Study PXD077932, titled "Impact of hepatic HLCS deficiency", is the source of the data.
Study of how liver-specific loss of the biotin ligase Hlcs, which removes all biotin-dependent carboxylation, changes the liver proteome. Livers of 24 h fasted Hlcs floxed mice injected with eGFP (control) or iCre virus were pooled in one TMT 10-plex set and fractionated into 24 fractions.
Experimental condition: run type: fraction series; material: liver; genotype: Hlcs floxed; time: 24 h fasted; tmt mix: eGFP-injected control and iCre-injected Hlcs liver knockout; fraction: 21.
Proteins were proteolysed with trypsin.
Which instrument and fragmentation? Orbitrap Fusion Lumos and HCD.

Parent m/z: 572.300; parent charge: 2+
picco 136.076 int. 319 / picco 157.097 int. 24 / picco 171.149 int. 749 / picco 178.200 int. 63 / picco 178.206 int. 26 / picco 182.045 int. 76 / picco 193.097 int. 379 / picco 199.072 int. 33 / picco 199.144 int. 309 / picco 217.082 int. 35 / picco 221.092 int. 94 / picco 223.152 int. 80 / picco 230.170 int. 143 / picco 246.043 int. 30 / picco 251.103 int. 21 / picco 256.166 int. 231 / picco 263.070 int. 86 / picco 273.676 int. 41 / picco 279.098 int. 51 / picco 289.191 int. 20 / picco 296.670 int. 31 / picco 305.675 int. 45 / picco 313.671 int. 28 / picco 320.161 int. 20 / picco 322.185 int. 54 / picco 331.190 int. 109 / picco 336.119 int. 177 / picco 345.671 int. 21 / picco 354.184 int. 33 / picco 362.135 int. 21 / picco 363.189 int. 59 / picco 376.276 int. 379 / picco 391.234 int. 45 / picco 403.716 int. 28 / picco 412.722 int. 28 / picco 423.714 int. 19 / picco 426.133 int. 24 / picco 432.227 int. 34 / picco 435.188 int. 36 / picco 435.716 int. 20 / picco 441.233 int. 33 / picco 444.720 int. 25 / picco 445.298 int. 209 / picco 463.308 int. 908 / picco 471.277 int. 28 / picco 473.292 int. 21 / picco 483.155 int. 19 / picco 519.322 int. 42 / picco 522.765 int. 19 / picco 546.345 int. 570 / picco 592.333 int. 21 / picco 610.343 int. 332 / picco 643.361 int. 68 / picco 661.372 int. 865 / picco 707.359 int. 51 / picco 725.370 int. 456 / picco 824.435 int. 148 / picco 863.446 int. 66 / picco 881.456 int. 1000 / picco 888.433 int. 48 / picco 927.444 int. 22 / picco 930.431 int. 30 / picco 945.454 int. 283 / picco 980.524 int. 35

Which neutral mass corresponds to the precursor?
(m/z − 1.00728) × 2 = 1142.585 Da.

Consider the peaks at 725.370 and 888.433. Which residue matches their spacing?
The gap comes to 163.063. The residue that fits is tyrosine (Y), residue mass 163.063.

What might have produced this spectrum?
VVGYDM(+15.99)SK(+229.16)
Assignment confidence: secure, 99%

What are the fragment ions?
y1 +K(+229.16) 376.28; y2 +S 463.31; y3 +M(+15.99) 610.34; y4 +D 725.37; y4++ 363.19; y5 +Y 888.43; y5++ 444.72; y6 +G 945.45; y7++ +V 522.77; b2 +VV 199.14; b3 +G 256.17; y2-H2O 445.30; y3-CH4SO 546.35; y3-H2O 592.33; y4-CH4SO 661.37; y4-H2O 707.36; y4-CH4SO++ 331.19; y4-H2O++ 354.18; y5-CH4SO 824.44; y5-CH4SO++ 412.72; y5-H2O++ 435.72; y6-CH4SO 881.46; y6-H2O 927.44; y7-CH4SO 980.52; a2 171.15; int(VG) 157.10; int(GY-CO) 193.10; int(GY) 221.09; int(YD-CO) 251.10; int(DM(+15.99)) 263.07; int(YD) 279.10; int(VGY) 320.16; int(GYD) 336.12; int(YDM(+15.99)) 426.13; int(VGYD) 435.19; int(GYDM(+15.99)) 483.16; imm(Y) 136.08; intact tag 230.17

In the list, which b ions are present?
b2 and b3.